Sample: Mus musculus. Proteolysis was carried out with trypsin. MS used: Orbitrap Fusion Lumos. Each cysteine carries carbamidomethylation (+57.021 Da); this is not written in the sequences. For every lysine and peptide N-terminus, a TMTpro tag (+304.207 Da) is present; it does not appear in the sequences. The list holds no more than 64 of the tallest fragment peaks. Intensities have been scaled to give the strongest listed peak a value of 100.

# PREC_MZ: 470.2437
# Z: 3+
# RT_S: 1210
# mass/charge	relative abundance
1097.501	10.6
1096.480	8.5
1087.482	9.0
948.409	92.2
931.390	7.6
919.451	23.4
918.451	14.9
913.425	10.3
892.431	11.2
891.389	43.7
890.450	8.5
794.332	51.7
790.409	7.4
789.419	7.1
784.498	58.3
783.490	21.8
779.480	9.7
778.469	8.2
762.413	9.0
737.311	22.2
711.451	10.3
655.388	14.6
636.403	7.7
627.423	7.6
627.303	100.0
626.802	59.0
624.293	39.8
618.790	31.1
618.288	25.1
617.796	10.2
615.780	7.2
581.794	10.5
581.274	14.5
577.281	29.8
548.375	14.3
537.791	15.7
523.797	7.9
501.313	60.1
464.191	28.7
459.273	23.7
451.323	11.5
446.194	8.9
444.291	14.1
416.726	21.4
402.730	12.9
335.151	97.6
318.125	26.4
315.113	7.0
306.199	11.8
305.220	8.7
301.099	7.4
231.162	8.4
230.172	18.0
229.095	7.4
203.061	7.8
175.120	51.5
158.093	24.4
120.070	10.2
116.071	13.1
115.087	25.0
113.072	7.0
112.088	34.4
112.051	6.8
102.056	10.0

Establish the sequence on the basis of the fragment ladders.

The precursor has m/z 470.2437 and charge 3+, which gives a neutral mass of 1407.709 Da.

y series read C-terminus first; origin at water plus a proton (19.018):
y1 175.120: +156.102 = R
y2 335.151: +160.031 = C(+57.02)
y3 464.191: +129.040 = E
y4 577.281: +113.090 = L/I
y5 737.311: +160.030 = C(+57.02)
y6 794.332: +57.021 = G
y7 891.389: +97.057 = P
y8 948.409: +57.020 = G
From the end of the y ladder to the whole peptide (MH+): 460.31 = R with the terminal +304.21

RGPGCLECR is the matched peptide, and its calculated mass is 1407.704 Da. These steps cannot tell L from I.

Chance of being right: 0.99
Assignments:
ion	m/z
imm E	102.056
imm R-NH3	112.088
y1-NH3	158.093
y1	175.120
b1(2+)	231.162
PGC internal	315.113
y2-NH3	318.125
y2	335.151
b5(2+)	416.726
y7(2+)	446.194
y3	464.191
b2-NH3	501.313
b7(2+)	537.791
y4	577.281
b4-NH3	655.388
y5	737.311
y6	794.332
y7	891.389
y8-NH3	931.390
y8	948.409